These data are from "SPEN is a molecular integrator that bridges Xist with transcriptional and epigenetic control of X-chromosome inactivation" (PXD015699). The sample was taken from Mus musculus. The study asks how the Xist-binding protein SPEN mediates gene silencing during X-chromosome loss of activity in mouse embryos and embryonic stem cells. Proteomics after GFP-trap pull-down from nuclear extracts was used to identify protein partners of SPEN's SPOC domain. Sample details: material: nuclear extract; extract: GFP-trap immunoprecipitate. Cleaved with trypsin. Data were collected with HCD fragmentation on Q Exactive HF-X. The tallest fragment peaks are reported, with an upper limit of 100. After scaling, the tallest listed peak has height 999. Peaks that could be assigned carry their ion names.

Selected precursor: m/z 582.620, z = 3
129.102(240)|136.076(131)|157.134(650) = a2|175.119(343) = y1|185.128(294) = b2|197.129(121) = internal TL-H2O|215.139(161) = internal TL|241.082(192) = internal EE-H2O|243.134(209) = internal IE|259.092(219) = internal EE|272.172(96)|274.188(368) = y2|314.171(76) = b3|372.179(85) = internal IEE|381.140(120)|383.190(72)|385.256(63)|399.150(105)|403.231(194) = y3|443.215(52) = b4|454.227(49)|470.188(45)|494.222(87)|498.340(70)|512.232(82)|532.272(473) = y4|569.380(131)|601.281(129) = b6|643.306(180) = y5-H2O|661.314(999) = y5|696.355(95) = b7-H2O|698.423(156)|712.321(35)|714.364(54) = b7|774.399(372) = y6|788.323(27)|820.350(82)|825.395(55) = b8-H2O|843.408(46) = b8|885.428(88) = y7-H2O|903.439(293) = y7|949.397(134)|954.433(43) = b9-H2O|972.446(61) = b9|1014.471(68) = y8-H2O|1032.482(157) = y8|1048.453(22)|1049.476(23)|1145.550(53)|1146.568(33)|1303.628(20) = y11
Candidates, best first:
1) AIEEGTLEEIEEEVR (confidence 99%)
Chemical formula: C73H120N18O31
Theoretical neutral mass: 1744.8367 Da
Explained intensity: 77%
Bonds covered: 12 of 14
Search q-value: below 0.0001
Source protein: SWI/SNF-related matrix-associated actin-dependent regulator of chromatin subfamily A member 4 (Smarca4, Q3TKT4)
Observed mass: 1744.838 Da
Residues whose order the peaks leave open: A1-I2, G5-T6